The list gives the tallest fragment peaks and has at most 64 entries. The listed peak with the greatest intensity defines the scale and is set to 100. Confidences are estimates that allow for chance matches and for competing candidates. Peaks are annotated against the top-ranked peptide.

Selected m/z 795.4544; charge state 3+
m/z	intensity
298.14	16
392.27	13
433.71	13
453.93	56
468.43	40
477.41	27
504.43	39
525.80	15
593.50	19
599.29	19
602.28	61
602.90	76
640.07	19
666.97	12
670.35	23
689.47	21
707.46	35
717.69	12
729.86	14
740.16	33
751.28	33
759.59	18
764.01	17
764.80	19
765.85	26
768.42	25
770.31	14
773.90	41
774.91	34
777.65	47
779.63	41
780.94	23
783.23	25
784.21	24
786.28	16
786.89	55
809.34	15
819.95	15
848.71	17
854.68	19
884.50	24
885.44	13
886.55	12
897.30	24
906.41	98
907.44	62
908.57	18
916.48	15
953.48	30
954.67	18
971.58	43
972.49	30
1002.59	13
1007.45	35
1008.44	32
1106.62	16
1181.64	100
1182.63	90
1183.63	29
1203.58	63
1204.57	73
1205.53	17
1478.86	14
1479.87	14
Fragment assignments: y7+ = 809.34, y8+ = 906.41, y8++ = 453.93, y9+ = 1007.45, y9++ = 504.43, y10+ = 1106.62, y11+ = 1203.58, y11++ = 602.28, y13++ = 707.46, y14++ = 751.28, b4+ = 670.35, b5++ = 392.27, b6+ = 884.50, b7+ = 971.58, b9+ = 1181.64, b10++ = 640.07, b11++ = 689.47, b12+ = 1478.86, b12++ = 740.16, y11-H2O++ = 593.50, b7-H2O+ = 953.48, b13-H2O++ = 779.63, b3+ or y5+ = 599.29, b6+ isotope = 885.44, y8+ isotope = 907.44, b7-H2O+ isotope = 954.67, b7+ isotope = 972.49, b9+ isotope = 1182.63, b12+ isotope = 1479.87
Top hit: (+229.16)-IQQALTSPLPVTPPLEGTHR - high
Mods: a TMT 6/10/11-plex tag on the N-terminus; Chemical formula: C104[13C]4H179N28[15N]O31; Calculated monoisotopic mass: 2383.3426 Da; Mass error: -0.5 ppm; Matched intensity: 55%; Backbone bonds with an ion: 9 of 19; Protein: Phosphatase and actin regulator 4 (Phactr4, Q501J7); Species: Mus musculus; Order not shown by the fragments: I1-A4, P8-L9, P14-R20

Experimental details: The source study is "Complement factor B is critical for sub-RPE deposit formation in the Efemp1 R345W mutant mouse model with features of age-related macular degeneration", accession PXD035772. The material is from Mus musculus. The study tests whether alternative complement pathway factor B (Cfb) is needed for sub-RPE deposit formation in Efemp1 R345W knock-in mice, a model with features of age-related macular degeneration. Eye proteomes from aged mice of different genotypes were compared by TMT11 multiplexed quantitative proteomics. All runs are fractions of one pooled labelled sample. The protease used was trypsin. Measured on Orbitrap Fusion Lumos (CID). MS2 resolution: low (0.5 m/z tolerance).